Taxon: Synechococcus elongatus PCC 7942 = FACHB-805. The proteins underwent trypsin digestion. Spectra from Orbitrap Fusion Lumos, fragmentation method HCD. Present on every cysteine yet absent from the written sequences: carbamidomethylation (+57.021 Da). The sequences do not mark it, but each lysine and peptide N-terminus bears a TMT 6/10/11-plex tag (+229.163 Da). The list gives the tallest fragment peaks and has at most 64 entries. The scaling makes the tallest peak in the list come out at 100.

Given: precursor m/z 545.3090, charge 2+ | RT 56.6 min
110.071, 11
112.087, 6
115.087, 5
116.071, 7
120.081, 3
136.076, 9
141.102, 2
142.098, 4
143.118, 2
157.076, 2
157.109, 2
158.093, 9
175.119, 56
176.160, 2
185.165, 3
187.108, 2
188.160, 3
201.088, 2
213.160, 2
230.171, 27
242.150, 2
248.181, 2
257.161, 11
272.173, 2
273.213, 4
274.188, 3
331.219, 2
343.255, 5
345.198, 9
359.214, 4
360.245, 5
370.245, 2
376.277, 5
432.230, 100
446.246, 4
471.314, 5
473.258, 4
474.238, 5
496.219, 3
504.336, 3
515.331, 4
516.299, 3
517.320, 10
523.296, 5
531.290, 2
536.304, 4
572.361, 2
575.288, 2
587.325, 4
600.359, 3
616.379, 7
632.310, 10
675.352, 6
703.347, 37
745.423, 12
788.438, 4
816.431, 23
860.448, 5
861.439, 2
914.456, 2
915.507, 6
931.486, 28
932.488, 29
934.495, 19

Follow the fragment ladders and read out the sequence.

The 2+ precursor at m/z 545.3090 corresponds to a neutral mass of 1088.603 Da.

y ladder (C-terminus first), start = water + proton (19.018):
y1 175.119: +156.101 = R
y2 274.188: +99.069 = V
y(n) 515.331: +241.143 = maybe L/I + Q; order not shown
y(n) 616.379: +101.048 = T
y(n) 745.423: +129.044 = E
The whole peptide (MH+) lies 344.19 above the last y ion, matching D with the terminal +229.16

b series, N-terminal end first, starting from the mass of a proton (1.007):
b1 345.198: +344.191 = D with the terminal +229.16
b2 474.238: +129.040 = E
b3 575.288: +101.050 = T
b4 632.310: +57.022 = G
b5 703.347: +71.037 = A
b6 816.431: +113.084 = L/I
b7 915.507: +99.076 = V
Last b -> MH+ - H2O (whole peptide): 156.09 = R

The peptide in the match is DETGAIVR, at 1088.603 Da by calculation. The steps do not tell L from I, so the letters chosen there are not shown by the ladders.

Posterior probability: 0.99
Fragment ions: R-NH3 immonium = 112.087, y1-H2O+ = 157.109, y1-NH3+ = 158.093, y1+ = 175.119, intact tag = 230.171, int. GAI = 242.150, y2-NH3+ = 257.161, y2+ = 274.188, b1+ = 345.198, y3-NH3+ = 370.245, a2+ = 446.246, b2+ = 474.238, y5+ = 515.331, p-H2O++ = 536.304, b3+ = 575.288, y6+ = 616.379, b4+ = 632.310, a5+ = 675.352, b5+ = 703.347, y7+ = 745.423, a6+ = 788.438, b6+ = 816.431, b7+ = 915.507